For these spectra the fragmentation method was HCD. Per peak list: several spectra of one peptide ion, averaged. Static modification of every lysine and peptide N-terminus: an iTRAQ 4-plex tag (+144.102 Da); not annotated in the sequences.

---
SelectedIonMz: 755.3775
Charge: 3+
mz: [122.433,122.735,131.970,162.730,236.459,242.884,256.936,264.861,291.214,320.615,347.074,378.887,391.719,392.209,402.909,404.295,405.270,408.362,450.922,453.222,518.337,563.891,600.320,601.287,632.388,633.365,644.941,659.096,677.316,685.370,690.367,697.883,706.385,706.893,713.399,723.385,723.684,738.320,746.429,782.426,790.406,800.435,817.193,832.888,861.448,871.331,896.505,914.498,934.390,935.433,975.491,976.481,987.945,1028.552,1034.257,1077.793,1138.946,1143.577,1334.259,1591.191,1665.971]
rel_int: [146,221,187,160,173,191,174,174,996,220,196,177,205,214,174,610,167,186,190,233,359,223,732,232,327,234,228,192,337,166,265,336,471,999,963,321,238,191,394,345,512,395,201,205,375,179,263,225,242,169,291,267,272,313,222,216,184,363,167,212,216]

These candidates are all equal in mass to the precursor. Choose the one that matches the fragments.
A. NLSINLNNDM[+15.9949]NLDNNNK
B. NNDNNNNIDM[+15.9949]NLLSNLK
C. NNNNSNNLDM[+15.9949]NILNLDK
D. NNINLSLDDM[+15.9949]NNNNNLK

Option: D; peptide: NNINLSLDDM[+15.9949]NNNNNLK. Number of matched b and y ions: 5 for A, 3 for B, 4 for C and 11 for D.

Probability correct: 99%
Assignments: 291.214: y1, 713.399: b5, 600.320: b4, 404.295: y2, 800.435: b6, 746.429: y5, 1143.577: b9, 518.337: y3, 782.426: b6-H2O, 632.388: y4, 1028.552: b8, 896.505: b7-NH3, 832.888: y13++